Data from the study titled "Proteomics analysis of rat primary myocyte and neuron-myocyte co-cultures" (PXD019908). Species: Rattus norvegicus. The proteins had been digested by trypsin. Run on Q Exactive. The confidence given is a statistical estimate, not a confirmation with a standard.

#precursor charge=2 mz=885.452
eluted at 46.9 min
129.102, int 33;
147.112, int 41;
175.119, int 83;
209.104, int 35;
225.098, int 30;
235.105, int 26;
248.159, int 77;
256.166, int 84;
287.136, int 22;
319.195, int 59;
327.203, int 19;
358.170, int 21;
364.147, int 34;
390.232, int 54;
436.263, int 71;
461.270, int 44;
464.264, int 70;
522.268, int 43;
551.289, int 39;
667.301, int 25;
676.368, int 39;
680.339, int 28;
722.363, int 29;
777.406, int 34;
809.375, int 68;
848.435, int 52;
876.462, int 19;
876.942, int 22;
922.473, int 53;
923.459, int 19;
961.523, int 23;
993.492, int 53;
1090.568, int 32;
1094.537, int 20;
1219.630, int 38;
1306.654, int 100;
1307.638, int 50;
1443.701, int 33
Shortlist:
#1 AALAHSEEIATSQAAATK (0.99)
Modifications: none
Theoretical neutral mass: 1768.8955 Da
Explained intensity: 83%
Bonds covered: 14 of 17
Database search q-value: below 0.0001
Order taken from the database: A1-L3, S12-Q13
Ion assignments:
129.102, int 33 = y1-18;
147.112, int 41 = y1;
175.119, int 83 = ?;
209.104, int 35 = internal AH;
225.098, int 30 = internal HS;
235.105, int 26 = ?;
248.159, int 77 = y2;
256.166, int 84 = b3;
287.136, int 22 = internal SQA;
319.195, int 59 = y3;
327.203, int 19 = b4;
358.170, int 21 = internal SQAA;
364.147, int 34 = ?;
390.232, int 54 = y4;
436.263, int 71 = a5;
461.270, int 44 = y5;
464.264, int 70 = b5;
522.268, int 43 = ?;
551.289, int 39 = b6;
667.301, int 25 = ?;
676.368, int 39 = y7;
680.339, int 28 = b7;
722.363, int 29 = y14^2;
777.406, int 34 = y8;
809.375, int 68 = b8;
848.435, int 52 = y9;
876.462, int 19 = precursor-18^2;
876.942, int 22 = precursor-17^2;
922.473, int 53 = b9;
923.459, int 19 = ?;
961.523, int 23 = y10;
993.492, int 53 = b10;
1090.568, int 32 = y11;
1094.537, int 20 = b11;
1219.630, int 38 = y12;
1306.654, int 100 = y13;
1307.638, int 50 = ?;
1443.701, int 33 = y14